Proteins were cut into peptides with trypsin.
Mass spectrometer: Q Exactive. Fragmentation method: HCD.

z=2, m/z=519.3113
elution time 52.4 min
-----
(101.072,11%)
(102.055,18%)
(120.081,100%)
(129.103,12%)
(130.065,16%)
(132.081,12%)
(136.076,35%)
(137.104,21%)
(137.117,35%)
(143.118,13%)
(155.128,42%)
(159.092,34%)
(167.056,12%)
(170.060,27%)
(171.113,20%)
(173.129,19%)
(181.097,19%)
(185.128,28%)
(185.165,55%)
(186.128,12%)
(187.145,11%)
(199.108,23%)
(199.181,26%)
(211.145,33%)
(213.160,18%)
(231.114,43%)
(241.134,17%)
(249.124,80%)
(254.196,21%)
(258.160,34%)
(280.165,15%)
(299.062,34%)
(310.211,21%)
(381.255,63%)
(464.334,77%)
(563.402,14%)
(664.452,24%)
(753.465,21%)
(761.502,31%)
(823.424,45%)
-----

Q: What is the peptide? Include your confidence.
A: EFPTVPLVK[Label:13C(6)15N(2)]
How sure: secure, 99%
Not ruled out: nothing close

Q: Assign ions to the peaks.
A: 120.081 = immonium F | 249.124 = a2 | 464.334 = y4 | 381.255 = y7^2+ | 155.128 = y1 | 137.117 = y1-18 | 761.502 = y7 | 664.452 = y6 | 254.196 = y2 | 310.211 = int. VPL | 102.055 = a1 | 563.402 = y5

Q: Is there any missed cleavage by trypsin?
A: No site was missed.

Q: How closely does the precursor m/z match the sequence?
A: Calculated m/z 519.3097 implies an error of +3.1 ppm.

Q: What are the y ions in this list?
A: y1, y2, y4, y5, y6 and y7.

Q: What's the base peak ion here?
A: m/z 120.081 corresponds to immonium F, i.e. the immonium ion of phenylalanine.